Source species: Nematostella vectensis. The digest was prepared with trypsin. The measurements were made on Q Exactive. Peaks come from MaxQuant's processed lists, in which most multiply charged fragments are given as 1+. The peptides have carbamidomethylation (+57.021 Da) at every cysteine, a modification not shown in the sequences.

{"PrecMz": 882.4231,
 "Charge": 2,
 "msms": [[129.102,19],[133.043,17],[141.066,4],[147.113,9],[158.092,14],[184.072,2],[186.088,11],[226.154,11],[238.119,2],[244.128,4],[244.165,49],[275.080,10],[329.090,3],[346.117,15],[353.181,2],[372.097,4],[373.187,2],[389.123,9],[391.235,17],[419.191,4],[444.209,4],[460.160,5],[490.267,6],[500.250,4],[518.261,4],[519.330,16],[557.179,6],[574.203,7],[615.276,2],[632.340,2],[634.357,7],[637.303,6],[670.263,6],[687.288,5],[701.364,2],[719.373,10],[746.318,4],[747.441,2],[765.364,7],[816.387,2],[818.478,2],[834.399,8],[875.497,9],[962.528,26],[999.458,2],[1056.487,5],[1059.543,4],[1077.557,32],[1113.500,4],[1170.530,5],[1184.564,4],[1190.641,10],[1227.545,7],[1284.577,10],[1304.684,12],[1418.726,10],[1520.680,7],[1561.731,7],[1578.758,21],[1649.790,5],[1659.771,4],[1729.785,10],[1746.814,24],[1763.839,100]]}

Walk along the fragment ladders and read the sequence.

From precursor m/z 882.4231 and charge 2+, the neutral mass comes to 1762.832 Da.

Reading from the C-terminal end, the y series starts at water plus a proton (19.018):
y1 147.113: +128.095 = K
y2 244.165: +97.052 = P
y3 391.235: +147.070 = F
y4 519.330: +128.095 = K
y5 634.357: +115.027 = D
y6 747.441: +113.084 = L/I
y7 818.478: +71.037 = A
y8 875.497: +57.019 = G
y9 962.528: +87.031 = S
y10 1077.557: +115.029 = D
y11 1190.641: +113.084 = L/I
y12 1304.684: +114.043 = N
y13 1418.726: +114.042 = N
y14 1578.758: +160.032 = C(+57.02)
y15 1649.790: +71.032 = A
What remains between the final y ion and the whole peptide (MH+)? 114.05 = N

For the b series, read from the N-terminus and start from a proton (1.007):
b2 186.088: +185.081 = a gap consistent with A + N, or G + Q
b3 346.117: +160.029 = C(+57.02)
b4 460.160: +114.043 = N
b5 574.203: +114.043 = N
b6 687.288: +113.085 = L/I
b? 1520.680: +833.392 = an unresolved gap
From the last b ion to the whole peptide (MH+, less water): 225.15 = a gap consistent with K + P

The match is NACNNLDSGALDKFPK (calculated mass 1762.831 Da). These steps cannot tell L from I.

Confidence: 0.99
Peak annotations:
- 129.102: y1-H2O
- 133.043: Imm-C(cam)
- 147.113: y1
- 158.092: a2
- 186.088: b2
- 226.154: y2-H2O
- 244.128: internal DK
- 244.165: y2
- 275.080: internal CN
- 329.090: b3-NH3
- 346.117: b3
- 389.123: internal CNN
- 391.235: y3
- 460.160: b4
- 519.330: y4
- 557.179: b5-NH3
- 574.203: b5
- 634.357: y5
- 670.263: b6-NH3
- 687.288: b6
- 747.441: y6
- 818.478: y7
- 875.497: y8
- 962.528: y9
- 1059.543: y10-H2O
- 1077.557: y10
- 1190.641: y11
- 1304.684: y12
- 1418.726: y13
- 1520.680: b14
- 1561.731: y14-NH3
- 1578.758: y14
- 1649.790: y15
- 1763.839: precursor